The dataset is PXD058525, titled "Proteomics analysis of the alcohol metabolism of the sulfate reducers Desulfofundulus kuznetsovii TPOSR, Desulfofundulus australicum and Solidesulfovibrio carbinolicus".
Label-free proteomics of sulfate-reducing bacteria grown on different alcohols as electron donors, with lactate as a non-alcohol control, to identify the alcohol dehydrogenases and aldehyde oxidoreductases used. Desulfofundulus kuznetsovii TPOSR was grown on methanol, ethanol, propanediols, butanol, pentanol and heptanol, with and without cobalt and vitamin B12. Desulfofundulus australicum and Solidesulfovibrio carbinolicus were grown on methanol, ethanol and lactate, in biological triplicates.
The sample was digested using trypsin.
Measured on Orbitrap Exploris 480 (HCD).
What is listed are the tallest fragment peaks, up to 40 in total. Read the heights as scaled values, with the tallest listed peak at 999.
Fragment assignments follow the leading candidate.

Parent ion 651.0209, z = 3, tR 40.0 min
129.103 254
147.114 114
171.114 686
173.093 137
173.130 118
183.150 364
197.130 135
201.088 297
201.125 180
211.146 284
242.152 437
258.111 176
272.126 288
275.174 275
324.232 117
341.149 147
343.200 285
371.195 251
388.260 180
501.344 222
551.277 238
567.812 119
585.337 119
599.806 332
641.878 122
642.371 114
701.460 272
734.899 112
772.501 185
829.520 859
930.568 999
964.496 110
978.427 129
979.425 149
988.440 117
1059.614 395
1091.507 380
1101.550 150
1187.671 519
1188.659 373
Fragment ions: 599.806 [y(10)^2]; 272.126 [b(3)]; 343.200 [a(4)]; 129.103 [a(2)]; 371.195 [b(4)]; 551.277 [y(9)^2]; 1101.550 [y(9)]; 964.496 [y(8)]
Sequences that fit:
  GVDVLGIVPHDPIM[Oxidation]FAVR [90%]
Molecular formula: C89H143N23O24S | Theoretical neutral mass: 1950.0397 Da | Mass error: +0.6 ppm | Share of listed intensity explained: 18% | Protein match: AAA domain-containing protein (C3Y92_09495, A0A4P6HJQ3) | Measured neutral mass: 1950.041 Da
Probably mixed in: IGAETGASILLGAK (2+), giving 147.114 [y(1)]; 171.114 [b(2)]; 242.152 [b(3)]; 275.174 [y(3)]; 501.344 [y(5)]; 701.460 [y(7)]; 829.520 [y(9)]; 930.568 [y(10)]; 1059.614 [y(11)]; 1187.671 [y(13)]